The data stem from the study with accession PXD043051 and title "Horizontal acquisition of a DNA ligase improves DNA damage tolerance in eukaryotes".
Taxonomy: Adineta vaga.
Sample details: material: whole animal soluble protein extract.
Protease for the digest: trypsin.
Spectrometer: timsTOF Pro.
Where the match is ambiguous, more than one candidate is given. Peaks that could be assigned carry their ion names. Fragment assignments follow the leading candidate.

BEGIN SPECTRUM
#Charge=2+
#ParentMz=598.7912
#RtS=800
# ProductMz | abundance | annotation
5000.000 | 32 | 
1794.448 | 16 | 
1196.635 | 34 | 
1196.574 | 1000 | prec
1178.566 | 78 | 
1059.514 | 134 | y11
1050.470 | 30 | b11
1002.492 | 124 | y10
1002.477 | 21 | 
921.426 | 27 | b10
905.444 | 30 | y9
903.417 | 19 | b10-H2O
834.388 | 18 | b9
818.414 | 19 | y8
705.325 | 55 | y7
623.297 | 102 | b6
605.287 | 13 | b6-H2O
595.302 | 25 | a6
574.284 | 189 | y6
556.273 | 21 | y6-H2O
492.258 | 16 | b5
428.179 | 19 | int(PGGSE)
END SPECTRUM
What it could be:
  HGPSLMPGGSEK (99%)
Mass error: +1.9 ppm
Neutral mass: 1195.568 Da